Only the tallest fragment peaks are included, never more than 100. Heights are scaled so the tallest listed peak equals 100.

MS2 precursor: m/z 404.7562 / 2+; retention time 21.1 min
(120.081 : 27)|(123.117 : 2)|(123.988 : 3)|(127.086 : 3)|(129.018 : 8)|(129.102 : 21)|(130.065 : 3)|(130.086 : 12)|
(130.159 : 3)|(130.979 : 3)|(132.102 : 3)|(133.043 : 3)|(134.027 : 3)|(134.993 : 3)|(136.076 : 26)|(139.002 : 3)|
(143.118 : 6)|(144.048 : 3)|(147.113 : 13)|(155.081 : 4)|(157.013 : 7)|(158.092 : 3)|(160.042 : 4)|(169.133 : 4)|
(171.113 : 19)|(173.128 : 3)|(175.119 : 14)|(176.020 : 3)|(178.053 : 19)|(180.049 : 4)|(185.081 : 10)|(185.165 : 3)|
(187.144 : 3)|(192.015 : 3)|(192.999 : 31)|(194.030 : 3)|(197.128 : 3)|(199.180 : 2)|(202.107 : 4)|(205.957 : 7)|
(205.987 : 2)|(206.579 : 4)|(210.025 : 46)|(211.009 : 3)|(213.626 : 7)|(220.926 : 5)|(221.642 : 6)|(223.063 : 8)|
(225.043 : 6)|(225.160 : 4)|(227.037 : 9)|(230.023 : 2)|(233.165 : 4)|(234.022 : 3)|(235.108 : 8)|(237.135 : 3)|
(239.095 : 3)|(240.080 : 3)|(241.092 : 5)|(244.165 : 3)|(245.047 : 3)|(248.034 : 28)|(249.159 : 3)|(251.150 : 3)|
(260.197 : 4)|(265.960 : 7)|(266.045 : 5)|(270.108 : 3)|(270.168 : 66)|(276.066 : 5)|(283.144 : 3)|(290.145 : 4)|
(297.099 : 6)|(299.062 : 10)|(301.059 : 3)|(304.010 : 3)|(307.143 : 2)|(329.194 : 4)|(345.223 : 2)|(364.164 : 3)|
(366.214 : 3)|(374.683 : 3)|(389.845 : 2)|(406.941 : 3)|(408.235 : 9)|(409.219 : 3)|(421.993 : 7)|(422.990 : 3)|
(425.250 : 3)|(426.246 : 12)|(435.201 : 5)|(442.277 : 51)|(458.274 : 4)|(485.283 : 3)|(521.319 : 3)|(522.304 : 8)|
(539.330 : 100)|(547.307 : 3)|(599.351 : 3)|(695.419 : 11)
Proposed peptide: LGVPPGRL - 0.99
Mods: none; Calculated mass: 807.4967 Da; Cleavages seen: 6 of 7; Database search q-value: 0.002; From protein: T-cell leukemia/lymphoma protein 1B (TCL1B, O95988); Location: 9-16; Observed mass: 807.498 Da; Termini: one end was not made by the enzyme
Labelled peaks:
132.102 → y1
143.118 → a2
171.113 → b2
221.642 → y4^2
270.168 → y5^2
345.223 → y3
408.235 → PPGR internal
425.250 → y4-NH3
442.277 → y4
522.304 → y5-NH3
539.330 → y5
695.419 → y7

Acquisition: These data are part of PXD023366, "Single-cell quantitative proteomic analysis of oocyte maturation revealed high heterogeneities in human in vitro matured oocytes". Source species: Homo sapiens. The sample: material: oocyte (single cell); time: germinal vesicle stage; treatment: none (immature). Digestion of the proteins employed trypsin. Measured on Q Exactive HF (HCD).